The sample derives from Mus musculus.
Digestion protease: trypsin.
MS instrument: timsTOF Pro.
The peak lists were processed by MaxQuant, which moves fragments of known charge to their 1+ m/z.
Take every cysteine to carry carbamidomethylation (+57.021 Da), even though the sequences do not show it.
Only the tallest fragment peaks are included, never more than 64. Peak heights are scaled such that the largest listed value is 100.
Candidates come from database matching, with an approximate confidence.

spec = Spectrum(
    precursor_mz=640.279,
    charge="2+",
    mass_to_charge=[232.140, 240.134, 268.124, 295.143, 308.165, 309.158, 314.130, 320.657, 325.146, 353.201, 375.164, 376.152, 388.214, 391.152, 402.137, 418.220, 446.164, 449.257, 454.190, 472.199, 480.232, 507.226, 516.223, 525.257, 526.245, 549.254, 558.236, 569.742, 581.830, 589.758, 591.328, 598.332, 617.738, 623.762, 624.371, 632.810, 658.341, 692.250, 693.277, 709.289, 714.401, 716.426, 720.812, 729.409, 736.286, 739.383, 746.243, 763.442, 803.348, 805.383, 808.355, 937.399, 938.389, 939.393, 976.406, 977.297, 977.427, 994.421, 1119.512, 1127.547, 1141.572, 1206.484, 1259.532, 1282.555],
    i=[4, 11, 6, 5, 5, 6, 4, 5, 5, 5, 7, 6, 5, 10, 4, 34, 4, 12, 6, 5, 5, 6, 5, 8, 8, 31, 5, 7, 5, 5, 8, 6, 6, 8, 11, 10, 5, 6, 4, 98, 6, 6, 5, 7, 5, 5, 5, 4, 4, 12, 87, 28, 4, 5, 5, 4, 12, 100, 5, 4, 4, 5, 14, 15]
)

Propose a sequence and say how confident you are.
EGVGEVCMWGR
Match confidence: very high, 99%
Other candidates: -

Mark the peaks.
{"y2": 232.140, "b3-H2O": 268.124, "b4-H2O": 325.146, "y3": 418.220, "b5-H2O": 454.190, "b5": 472.199, "y4": 549.254, "y5": 709.289, "y6": 808.355, "y7": 937.399, "y8-H2O": 976.406, "y8": 994.421}

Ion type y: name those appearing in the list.
y2, y3, y4, y5, y6, y7 and y8.

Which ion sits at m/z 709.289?
m/z 709.289 represents y5, namely the last 5 residues (CMWGR), charge 1+.